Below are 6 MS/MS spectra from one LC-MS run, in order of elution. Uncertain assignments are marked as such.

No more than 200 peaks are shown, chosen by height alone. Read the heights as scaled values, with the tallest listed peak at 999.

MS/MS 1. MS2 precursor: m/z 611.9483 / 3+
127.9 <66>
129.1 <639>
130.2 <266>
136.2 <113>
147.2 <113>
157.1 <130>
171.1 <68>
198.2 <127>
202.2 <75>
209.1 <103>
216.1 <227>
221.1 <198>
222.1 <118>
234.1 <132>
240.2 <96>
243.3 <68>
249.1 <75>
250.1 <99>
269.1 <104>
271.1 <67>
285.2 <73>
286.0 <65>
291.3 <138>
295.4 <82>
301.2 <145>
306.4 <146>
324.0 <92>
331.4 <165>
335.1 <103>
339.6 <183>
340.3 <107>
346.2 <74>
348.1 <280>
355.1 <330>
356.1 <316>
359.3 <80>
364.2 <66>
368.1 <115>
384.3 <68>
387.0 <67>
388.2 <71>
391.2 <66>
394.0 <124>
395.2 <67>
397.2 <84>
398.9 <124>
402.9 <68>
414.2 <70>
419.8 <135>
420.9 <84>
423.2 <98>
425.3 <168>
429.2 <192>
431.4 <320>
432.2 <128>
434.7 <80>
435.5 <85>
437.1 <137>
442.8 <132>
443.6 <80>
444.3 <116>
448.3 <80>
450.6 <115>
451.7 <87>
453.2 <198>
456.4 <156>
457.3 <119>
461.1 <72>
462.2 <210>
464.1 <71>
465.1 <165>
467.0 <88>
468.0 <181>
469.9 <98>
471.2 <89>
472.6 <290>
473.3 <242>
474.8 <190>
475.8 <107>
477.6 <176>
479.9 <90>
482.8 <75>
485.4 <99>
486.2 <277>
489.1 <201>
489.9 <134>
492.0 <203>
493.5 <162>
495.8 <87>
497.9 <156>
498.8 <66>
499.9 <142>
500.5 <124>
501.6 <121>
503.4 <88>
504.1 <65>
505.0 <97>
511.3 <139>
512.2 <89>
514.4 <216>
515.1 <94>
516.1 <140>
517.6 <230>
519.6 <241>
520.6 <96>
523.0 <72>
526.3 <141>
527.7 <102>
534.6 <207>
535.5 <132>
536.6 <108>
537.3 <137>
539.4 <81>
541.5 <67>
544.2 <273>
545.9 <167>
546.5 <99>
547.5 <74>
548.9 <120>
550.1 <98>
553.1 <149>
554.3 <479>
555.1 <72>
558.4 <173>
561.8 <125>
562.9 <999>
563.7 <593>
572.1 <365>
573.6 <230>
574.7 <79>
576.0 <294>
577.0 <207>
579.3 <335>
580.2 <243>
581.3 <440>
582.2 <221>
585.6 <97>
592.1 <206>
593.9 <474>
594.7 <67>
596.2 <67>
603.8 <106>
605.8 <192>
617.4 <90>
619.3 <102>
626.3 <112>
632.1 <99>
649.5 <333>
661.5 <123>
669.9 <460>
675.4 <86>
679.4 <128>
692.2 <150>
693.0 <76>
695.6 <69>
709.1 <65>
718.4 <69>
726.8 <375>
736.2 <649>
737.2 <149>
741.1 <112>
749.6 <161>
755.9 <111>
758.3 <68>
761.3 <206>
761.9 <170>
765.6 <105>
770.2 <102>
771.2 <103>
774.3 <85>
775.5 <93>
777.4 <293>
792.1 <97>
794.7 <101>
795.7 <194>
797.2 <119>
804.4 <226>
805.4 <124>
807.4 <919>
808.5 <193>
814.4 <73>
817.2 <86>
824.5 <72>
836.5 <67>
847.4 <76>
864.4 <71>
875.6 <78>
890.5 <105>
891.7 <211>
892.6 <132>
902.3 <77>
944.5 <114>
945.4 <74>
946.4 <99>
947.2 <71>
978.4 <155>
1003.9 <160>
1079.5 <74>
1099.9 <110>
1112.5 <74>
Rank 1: KSSIS(+79.97)SGYHASSSQATR
Estimated confidence: very low
Close rivals: KSS(+79.97)ISSGYHASSSQATR [very low]; KSSISS(+79.97)GYHASSSQATR [very low]; KS(+79.97)SISSGYHASSSQATR [very low]
Protein: Myosin-5 (MYO5, Q04439)
Organism: Saccharomyces cerevisiae
Marked peaks for the first candidate:
mz,ion
649.5,y6
736.2,y7
807.4,y8
472.6,y9++
554.3,y10++
626.3,y12++
216.1,b2
669.9,b6
572.1,b6-H3PO4
709.1,b7-H2O
579.3,p-H3PO4+++
737.2,y7 iso1
808.5,y8 iso1

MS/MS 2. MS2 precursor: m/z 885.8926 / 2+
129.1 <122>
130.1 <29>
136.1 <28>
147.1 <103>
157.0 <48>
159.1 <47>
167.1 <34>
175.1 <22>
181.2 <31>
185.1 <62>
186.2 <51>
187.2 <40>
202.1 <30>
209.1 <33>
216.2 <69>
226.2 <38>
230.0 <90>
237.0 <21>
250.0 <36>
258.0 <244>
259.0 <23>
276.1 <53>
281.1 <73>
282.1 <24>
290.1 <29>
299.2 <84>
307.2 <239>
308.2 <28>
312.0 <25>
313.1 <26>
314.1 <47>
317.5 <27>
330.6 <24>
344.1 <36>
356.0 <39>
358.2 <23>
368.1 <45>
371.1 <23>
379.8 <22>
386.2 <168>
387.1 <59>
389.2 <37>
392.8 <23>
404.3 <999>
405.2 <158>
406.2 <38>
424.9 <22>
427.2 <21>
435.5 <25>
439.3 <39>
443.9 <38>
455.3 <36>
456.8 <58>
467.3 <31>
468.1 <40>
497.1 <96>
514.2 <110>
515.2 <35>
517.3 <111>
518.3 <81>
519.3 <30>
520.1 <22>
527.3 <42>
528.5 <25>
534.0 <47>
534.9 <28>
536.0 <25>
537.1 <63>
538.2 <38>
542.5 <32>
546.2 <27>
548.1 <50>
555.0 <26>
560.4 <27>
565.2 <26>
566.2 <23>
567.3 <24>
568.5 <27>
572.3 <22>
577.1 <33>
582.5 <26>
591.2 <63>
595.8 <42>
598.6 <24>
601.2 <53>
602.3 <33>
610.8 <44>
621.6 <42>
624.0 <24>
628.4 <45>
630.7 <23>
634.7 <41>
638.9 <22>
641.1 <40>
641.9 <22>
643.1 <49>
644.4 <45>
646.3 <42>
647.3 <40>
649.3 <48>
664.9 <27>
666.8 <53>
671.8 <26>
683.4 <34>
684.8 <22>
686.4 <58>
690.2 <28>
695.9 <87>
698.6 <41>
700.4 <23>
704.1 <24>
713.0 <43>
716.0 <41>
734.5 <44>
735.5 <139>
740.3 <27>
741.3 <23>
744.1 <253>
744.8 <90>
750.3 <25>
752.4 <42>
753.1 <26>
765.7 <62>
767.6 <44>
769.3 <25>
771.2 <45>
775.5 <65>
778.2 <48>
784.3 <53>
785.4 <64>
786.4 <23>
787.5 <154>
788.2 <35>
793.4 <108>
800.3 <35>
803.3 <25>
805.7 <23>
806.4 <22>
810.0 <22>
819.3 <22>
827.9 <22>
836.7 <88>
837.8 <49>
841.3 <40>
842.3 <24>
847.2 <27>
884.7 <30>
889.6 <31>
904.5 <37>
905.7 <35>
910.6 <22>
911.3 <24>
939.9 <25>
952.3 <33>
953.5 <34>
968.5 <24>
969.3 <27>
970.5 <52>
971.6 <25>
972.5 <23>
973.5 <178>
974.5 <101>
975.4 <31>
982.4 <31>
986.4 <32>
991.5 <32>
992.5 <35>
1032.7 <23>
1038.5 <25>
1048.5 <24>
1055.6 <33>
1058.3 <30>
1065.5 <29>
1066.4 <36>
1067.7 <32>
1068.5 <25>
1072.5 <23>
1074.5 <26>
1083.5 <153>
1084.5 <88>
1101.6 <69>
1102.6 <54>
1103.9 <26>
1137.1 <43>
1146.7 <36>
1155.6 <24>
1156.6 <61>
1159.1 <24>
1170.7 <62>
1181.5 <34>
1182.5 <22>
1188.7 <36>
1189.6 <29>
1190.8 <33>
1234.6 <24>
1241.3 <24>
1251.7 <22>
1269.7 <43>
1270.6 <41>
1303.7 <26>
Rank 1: VSPSNSKS(+79.97)EEELPC(+57.02)K
Estimated confidence: high
Close rivals: none in contention
Mods: phosphorylation on S8 and carbamidomethylation on C14
Calculated mass: 1769.7543 Da
Bonds covered: 7 of 14
Protein: Polyphosphatidylinositol phosphatase INP52 (INP52, P50942)
Organism: Saccharomyces cerevisiae
Marked peaks:
mz,ion
147.1,y1
307.2,y2
404.3,y3
517.3,y4
744.8,y12++
572.3,b6
700.4,b7
129.1,y1-H2O
386.2,y3-H2O
973.5,y8-H3PO4
1101.6,y9-H3PO4
1188.7,y10-H3PO4
735.5,y12-H2O++
744.1,y13-H3PO4++
787.5,y14-H3PO4++
467.3,b5-H2O
514.2,b10-H3PO4++
1156.6,b11-H3PO4
1269.7,b12-H3PO4
405.2,y3 iso1
974.5,y8-H3PO4 iso1
1102.6,y9-H3PO4 iso1
1189.6,y10-H3PO4 iso1
1270.6,b12-H3PO4 iso1

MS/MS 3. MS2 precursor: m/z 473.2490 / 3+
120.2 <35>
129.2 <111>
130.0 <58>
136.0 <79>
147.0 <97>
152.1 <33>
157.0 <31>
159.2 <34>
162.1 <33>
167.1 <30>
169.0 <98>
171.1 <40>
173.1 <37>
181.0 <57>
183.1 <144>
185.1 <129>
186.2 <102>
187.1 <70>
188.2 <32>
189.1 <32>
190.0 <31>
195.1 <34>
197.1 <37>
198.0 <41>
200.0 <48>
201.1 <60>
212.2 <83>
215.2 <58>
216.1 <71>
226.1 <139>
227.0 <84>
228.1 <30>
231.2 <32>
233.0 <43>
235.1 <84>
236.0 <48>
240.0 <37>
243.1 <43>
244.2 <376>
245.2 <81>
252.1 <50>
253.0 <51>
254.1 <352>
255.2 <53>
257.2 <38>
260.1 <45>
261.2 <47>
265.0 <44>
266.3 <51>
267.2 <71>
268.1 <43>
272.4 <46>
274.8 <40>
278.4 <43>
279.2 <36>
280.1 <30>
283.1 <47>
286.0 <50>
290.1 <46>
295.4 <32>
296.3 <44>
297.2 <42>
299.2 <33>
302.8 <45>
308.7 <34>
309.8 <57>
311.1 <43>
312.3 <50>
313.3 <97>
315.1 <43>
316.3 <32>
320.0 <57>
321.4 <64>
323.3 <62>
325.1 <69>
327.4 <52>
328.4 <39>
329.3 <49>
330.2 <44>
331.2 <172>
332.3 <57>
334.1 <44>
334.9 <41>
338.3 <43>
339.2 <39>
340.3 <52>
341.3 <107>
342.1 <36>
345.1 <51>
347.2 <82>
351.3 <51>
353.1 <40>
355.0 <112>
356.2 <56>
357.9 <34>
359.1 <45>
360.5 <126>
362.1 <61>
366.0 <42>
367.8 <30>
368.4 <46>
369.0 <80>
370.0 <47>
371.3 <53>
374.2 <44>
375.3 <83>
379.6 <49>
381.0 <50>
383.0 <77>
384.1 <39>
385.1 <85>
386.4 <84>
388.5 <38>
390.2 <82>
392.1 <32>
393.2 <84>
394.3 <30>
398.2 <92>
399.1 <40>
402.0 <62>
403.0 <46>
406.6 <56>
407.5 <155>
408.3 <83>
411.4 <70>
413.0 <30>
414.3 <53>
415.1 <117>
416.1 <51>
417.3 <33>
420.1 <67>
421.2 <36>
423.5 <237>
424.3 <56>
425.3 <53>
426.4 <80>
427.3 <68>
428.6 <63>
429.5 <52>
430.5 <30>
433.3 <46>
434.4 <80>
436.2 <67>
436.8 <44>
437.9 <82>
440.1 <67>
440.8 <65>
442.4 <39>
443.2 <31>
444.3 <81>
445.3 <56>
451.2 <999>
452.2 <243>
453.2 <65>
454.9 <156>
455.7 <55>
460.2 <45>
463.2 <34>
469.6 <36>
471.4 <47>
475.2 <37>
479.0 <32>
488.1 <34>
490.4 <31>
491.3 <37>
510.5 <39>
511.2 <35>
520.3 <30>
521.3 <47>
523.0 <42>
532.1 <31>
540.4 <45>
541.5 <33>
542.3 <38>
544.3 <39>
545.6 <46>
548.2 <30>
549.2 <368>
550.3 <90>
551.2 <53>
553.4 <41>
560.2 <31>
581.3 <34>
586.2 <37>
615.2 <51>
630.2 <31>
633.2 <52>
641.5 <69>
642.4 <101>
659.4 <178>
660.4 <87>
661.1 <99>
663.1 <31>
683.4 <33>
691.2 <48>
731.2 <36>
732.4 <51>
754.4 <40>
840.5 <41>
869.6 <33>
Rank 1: RPS(+79.97)QPLNTLSPK
Estimated confidence: moderate
Close rivals: RPSQPLNT(+79.97)LSPK [very low]
Protein: Nucleus-vacuole junction protein 2 (NVJ2, Q06833)
Organism: Saccharomyces cerevisiae
Marked peaks for the first candidate:
mz,ion
147.0,y1
244.2,y2
444.3,y4
659.4,y6
254.1,b2
549.2,b4
642.4,y6-NH3
451.2,b4-H3PO4
393.2,a3
331.2,y3 or b6-H3PO4++
426.4,y8-H2O++ or y4-H2O
452.2,b4-H3PO4 iso1
550.3,b4 iso1
660.4,y6 iso1

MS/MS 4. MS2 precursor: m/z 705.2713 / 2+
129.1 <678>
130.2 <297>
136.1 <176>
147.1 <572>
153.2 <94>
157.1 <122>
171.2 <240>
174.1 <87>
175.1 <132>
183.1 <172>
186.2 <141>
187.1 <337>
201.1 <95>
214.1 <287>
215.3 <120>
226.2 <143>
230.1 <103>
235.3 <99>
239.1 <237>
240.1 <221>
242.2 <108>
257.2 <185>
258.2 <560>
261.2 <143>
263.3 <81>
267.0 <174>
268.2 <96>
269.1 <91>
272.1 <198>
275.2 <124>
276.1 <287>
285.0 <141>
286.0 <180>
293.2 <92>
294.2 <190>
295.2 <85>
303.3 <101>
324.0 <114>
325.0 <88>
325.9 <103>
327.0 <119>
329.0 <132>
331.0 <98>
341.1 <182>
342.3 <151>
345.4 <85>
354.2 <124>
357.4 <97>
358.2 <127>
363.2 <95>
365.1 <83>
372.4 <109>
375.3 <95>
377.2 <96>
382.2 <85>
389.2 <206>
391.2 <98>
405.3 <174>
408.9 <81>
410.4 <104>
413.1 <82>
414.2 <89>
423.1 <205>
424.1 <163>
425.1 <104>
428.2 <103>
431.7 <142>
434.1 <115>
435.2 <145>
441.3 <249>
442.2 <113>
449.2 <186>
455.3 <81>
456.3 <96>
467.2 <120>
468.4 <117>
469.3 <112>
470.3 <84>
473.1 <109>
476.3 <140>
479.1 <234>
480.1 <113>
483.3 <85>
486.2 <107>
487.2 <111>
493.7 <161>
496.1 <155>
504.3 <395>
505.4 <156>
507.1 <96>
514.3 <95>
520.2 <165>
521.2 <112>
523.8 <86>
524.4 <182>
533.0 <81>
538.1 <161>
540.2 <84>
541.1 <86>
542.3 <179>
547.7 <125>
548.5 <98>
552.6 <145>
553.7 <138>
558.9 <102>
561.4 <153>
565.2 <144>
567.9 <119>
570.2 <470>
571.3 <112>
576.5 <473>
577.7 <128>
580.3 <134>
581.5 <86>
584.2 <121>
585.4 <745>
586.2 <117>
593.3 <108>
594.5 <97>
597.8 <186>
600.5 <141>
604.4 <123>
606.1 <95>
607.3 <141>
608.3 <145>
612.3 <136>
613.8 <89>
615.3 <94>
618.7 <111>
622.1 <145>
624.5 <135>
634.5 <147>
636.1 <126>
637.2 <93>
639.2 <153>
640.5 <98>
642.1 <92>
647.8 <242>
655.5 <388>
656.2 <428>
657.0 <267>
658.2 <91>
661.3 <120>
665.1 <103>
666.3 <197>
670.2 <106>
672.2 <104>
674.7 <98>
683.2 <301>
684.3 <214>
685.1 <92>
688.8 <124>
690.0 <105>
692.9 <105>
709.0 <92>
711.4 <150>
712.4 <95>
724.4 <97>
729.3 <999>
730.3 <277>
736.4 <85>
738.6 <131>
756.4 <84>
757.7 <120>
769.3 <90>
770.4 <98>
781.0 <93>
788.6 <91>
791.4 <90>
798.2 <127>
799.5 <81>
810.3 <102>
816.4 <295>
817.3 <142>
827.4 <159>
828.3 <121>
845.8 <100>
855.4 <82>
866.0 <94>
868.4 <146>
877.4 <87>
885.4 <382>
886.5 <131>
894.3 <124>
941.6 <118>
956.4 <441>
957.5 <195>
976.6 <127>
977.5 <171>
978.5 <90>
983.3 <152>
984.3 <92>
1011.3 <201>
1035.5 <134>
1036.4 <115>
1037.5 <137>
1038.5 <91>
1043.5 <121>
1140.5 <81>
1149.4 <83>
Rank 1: TS(+79.97)S(+79.97)ASSPQDLEK
Estimated confidence: low
Close rivals: T(+79.97)SS(+79.97)ASSPQDLEK [very low]; TS(+79.97)SASS(+79.97)PQDLEK [very low]; TS(+79.97)SAS(+79.97)SPQDLEK [very low]
Marked peaks for the first candidate:
mz,ion
147.1,y1
276.1,y2
389.2,y3
504.3,y4
729.3,y6
816.4,y7
269.1,b2
507.1,b4
129.1,y1-H2O
1043.5,y10-H3PO4
496.1,b5-H3PO4
479.1,a4
656.2,p-H3PO4++
505.4,y4 iso1
730.3,y6 iso1
817.3,y7 iso1

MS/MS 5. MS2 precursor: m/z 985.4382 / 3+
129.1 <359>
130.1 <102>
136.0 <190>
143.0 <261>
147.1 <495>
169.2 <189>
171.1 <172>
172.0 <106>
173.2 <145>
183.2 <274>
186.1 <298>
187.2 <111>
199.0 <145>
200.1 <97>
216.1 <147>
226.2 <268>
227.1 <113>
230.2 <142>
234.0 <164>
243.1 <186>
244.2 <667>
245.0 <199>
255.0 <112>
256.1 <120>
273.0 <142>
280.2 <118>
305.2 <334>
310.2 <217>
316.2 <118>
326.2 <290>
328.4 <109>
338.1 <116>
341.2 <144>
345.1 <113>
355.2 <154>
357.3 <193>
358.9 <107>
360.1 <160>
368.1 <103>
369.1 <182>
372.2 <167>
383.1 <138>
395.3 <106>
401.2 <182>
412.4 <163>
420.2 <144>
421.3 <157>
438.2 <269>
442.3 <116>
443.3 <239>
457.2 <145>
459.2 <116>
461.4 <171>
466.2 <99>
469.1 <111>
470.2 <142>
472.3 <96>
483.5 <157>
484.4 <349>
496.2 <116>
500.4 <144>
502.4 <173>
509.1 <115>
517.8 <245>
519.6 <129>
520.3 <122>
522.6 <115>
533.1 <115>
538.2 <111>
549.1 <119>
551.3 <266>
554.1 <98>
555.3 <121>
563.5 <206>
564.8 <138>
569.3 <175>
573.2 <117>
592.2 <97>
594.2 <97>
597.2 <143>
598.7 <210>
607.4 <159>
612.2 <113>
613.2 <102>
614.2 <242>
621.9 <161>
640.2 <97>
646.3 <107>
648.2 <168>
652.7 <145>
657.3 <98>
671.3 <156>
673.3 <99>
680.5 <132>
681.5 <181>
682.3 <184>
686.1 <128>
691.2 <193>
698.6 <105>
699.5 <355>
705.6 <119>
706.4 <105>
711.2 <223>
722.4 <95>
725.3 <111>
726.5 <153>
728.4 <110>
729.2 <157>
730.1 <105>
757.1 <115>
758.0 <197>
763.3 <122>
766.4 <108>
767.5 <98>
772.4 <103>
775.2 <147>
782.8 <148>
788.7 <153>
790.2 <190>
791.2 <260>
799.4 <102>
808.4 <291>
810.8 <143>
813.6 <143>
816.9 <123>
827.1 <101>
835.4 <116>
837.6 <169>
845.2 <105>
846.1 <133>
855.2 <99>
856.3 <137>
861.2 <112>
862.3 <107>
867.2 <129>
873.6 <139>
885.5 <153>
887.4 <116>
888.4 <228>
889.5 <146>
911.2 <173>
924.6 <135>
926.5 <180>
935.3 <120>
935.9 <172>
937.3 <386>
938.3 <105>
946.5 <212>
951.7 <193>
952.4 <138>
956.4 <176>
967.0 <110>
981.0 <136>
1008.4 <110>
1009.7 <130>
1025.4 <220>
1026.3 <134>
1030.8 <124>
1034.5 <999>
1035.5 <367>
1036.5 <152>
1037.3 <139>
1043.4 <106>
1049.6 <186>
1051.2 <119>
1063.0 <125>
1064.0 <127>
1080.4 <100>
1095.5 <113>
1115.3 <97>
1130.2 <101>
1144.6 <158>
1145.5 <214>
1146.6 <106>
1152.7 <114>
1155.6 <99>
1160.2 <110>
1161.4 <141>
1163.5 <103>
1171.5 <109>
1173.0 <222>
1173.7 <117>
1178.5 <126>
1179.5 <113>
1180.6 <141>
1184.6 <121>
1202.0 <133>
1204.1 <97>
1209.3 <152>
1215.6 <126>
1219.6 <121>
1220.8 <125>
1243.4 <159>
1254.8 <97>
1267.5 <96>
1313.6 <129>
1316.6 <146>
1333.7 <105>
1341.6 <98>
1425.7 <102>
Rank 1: GQSALNRDNS(+79.97)FAS(+79.97)INGQPEQELQYK
Estimated confidence: low
Close rivals: GQS(+79.97)ALNRDNSFAS(+79.97)INGQPEQELQYK [very low]; GQS(+79.97)ALNRDNS(+79.97)FASINGQPEQELQYK [very low]
Protein: Histone chaperone RTT106 (RTT106, P40161)
Organism: Saccharomyces cerevisiae
Marked peaks for the first candidate:
mz,ion
147.1,y1
310.2,y2
438.2,y3
551.3,y4
680.5,y5
808.4,y6
937.3,y7
1034.5,y8
1219.6,y10
1333.7,y11
186.1,b2
457.2,b5
956.4,b9
671.3,b12++
129.1,y1-H2O
256.1,b3-NH3
1341.6,b12 or y22++
136.0,imm. Y
938.3,y7 iso1
1035.5,y8 iso1

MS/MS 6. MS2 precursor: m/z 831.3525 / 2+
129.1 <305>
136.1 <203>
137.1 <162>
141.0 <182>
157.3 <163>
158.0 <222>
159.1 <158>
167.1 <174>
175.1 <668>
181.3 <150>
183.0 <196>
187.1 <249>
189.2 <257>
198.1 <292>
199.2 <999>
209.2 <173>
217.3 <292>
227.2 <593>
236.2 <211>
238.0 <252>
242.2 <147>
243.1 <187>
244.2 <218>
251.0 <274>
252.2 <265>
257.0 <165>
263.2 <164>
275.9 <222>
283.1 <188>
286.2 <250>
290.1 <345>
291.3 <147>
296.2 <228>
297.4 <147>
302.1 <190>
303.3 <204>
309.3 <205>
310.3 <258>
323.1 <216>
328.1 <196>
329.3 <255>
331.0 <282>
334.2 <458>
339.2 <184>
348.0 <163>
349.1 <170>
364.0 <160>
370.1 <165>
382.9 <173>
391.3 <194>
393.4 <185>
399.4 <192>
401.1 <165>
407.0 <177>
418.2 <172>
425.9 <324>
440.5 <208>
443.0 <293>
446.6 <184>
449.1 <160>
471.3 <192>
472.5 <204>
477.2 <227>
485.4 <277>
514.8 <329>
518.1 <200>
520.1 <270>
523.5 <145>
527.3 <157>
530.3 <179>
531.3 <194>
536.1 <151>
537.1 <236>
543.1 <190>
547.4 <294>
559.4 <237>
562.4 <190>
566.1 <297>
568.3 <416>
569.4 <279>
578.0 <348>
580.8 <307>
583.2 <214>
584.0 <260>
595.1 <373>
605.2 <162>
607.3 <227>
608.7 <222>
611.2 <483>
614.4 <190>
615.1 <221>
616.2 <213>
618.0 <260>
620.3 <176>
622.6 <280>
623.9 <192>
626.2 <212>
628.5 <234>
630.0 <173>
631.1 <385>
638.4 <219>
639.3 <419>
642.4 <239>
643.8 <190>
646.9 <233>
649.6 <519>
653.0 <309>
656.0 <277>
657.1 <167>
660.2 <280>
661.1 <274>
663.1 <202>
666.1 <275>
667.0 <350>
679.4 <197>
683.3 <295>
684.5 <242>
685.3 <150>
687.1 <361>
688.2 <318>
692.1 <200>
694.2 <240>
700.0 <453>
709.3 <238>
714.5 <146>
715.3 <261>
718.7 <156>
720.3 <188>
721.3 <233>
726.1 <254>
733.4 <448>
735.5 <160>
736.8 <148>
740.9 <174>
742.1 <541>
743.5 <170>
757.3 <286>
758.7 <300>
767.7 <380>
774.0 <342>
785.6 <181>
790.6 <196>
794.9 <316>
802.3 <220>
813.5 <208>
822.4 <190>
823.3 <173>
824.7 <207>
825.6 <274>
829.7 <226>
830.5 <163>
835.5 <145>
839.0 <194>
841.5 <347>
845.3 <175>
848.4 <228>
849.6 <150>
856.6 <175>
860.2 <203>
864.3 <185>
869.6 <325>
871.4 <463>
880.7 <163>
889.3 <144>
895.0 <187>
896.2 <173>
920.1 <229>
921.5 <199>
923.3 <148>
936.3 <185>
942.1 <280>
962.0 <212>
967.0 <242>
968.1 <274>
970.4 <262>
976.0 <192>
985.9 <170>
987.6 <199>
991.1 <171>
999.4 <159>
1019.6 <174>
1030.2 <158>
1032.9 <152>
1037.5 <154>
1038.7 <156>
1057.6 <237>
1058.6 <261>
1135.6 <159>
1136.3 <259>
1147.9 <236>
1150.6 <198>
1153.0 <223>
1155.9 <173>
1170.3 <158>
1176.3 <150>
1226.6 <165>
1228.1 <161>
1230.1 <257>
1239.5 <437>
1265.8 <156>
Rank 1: LLLS(+79.97)PASS(+79.97)NVDDDR
Estimated confidence: moderate
Close rivals: LLLS(+79.97)PAS(+79.97)SNVDDDR [very low]
Protein: Vacuolar basic amino acid transporter VSB1 (VSB1, P53273)
Organism: Saccharomyces cerevisiae
Marked peaks for the first candidate:
mz,ion
175.1,y1
290.1,y2
520.1,y4
733.4,y6
227.2,b2
802.3,y7-H3PO4
1057.6,y10-H3PO4
209.2,b2-H2O
1239.5,b11-H2O
199.2,a2
822.4,p-H2O++

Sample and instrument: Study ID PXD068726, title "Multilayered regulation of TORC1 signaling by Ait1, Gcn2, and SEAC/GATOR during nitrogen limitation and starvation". This one is from Saccharomyces cerevisiae. Proteolysis was carried out with trypsin. Spectrometer: Orbitrap Fusion Lumos. Fragments were measured at unit resolution, so match them within 0.5 m/z.